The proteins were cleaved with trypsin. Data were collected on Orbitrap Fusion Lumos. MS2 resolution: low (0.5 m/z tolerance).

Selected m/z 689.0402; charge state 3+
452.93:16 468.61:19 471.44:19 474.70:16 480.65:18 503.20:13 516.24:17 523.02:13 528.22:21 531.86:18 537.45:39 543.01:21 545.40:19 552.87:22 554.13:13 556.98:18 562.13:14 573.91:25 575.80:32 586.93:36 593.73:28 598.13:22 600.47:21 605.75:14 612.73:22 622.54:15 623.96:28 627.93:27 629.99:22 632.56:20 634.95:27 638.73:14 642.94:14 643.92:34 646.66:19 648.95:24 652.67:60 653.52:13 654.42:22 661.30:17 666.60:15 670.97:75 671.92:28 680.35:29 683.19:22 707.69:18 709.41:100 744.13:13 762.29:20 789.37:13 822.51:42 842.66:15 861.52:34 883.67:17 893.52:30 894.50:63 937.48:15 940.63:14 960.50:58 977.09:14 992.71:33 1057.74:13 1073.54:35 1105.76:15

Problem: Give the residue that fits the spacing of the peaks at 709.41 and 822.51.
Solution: With a residue mass of 113.08, leucine or isoleucine (L/I) matches the gap of 113.10.

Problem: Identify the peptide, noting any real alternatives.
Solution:
* LYQNDQVVLVALGSFGVSR [very strong]

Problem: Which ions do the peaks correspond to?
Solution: y7 709.41 | y8 822.51 | y9 893.52 | y10 992.71 | y11 1105.76 | y13^2+ 652.67 | b6 762.29 | b7 861.52 | b8 960.50 | b9 1073.54 | b9^2+ 537.45 | b10^2+ 586.93 | b11^2+ 622.54 | b13^2+ or y14-18^2+ 707.69

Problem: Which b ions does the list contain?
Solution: b6, b7, b8, b9, b10 and b11.